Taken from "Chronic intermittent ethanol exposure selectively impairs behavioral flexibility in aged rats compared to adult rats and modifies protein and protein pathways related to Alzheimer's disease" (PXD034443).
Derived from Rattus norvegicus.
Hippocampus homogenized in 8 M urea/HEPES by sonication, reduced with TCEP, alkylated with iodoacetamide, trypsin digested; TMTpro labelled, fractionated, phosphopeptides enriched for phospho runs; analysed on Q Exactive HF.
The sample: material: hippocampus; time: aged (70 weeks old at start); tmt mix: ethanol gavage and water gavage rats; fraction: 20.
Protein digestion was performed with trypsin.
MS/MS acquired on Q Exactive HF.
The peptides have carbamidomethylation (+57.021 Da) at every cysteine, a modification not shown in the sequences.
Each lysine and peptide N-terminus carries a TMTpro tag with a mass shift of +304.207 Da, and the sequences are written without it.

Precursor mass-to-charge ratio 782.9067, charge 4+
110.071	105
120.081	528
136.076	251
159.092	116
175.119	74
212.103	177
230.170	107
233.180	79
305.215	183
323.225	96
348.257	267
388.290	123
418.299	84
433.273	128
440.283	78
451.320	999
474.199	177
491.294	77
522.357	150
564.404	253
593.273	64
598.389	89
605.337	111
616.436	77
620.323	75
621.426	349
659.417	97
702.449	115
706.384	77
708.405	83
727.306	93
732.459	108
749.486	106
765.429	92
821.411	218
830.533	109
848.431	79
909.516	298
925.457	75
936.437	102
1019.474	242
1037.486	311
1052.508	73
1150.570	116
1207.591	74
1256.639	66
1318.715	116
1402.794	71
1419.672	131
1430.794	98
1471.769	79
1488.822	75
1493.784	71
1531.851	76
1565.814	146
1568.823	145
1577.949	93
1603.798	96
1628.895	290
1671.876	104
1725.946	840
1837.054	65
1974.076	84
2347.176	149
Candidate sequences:
1) WNTDN(deam)TLGTEIAIEDQICQGLK: 99%
Monoisotopic mass: 3127.5993 Da
Mass error: -0.5 ppm
Intensity explained: 39%
Protein's organism: Rattus norvegicus
Order not shown by the fragments: T9-I17
Fragment annotation:
110.071	105 n/a
120.081	528 n/a
136.076	251 n/a
159.092	116 immonium W
175.119	74 n/a
212.103	177 n/a
230.170	107 n/a
233.180	79 n/a
305.215	183 intact tag
323.225	96 n/a
348.257	267 n/a
388.290	123 n/a
418.299	84 n/a
433.273	128 n/a
440.283	78 n/a
451.320	999 y1
474.199	177 n/a
491.294	77 b1
522.357	150 n/a
564.404	253 y2
593.273	64 n/a
598.389	89 n/a
605.337	111 b2
616.436	77 n/a
620.323	75 n/a
621.426	349 y3
659.417	97 n/a
702.449	115 n/a
706.384	77 b3
708.405	83 n/a
727.306	93 n/a
732.459	108 y4-NH3
749.486	106 y4
765.429	92 n/a
821.411	218 b4
830.533	109 n/a
848.431	79 n/a
909.516	298 y5
925.457	75 n/a
936.437	102 b5
1019.474	242 b6-H2O
1037.486	311 b6
1052.508	73 n/a
1150.570	116 b7
1207.591	74 b8
1256.639	66 n/a
1318.715	116 n/a
1402.794	71 n/a
1419.672	131 b10-H2O
1430.794	98 n/a
1471.769	79 n/a
1488.822	75 n/a
1493.784	71 n/a
1531.851	76 n/a
1565.814	146 n/a
1568.823	145 n/a
1577.949	93 n/a
1603.798	96 b12-H2O
1628.895	290 n/a
1671.876	104 n/a
1725.946	840 n/a
1837.054	65 n/a
1974.076	84 n/a
2347.176	149 n/a